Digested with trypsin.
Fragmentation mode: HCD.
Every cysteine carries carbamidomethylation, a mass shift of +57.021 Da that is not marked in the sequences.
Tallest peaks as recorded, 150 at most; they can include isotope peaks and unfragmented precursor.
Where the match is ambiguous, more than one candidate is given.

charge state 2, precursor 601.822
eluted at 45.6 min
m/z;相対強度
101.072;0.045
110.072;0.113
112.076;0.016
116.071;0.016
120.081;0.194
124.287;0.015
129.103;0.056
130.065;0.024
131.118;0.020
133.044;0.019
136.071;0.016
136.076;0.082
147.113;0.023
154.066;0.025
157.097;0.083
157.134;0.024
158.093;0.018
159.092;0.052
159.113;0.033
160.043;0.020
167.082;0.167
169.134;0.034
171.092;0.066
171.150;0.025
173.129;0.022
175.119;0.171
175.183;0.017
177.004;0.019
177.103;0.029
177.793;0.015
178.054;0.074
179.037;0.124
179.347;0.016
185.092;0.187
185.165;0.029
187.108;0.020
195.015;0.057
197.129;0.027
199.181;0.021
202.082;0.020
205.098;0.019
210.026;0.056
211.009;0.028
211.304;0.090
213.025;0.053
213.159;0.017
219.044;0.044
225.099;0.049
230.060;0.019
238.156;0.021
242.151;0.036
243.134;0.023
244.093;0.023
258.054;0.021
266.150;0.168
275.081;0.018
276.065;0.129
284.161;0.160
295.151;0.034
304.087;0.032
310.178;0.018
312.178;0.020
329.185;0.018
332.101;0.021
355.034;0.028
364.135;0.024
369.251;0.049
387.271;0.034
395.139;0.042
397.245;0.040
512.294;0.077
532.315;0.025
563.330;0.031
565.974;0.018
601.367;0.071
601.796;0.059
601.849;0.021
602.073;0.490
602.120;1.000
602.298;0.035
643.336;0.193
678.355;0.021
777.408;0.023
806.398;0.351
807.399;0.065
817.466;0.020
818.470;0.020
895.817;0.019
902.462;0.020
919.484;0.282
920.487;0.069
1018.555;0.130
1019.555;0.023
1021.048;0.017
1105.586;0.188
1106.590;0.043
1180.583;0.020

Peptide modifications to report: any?
Modifications to report: none.

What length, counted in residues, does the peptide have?
Length: 10 residues.

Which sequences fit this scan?
PSVLYMSLHR
Confidence: 0.99
Next best: none found

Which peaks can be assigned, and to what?
806.398 y6, 919.484 y7, 643.336 y5, 1105.586 y9, 185.092 b2, 175.119 y1, 266.150 b3-H2O, 167.082 b2-H2O, 284.161 b3, 1018.555 y8, 110.072 H immonium, 157.097 a2, 136.076 Y immonium, 512.294 y4, 920.487 y7 13C, 807.399 y6 13C, 369.251 a4, 1106.590 y9 13C, 397.245 b4, 295.151 y2-NH3, 159.113 internal-SV-CO, 185.165 internal-VL-CO, 1019.555 y8 13C, 312.178 y2, 187.108 internal-SV, 902.462 y7-NH3, 158.093 y1-NH3, 213.159 internal-VL

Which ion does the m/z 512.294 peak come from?
The annotation at m/z 512.294 is y4, which stands for the last 4 residues (SLHR), charge 1+.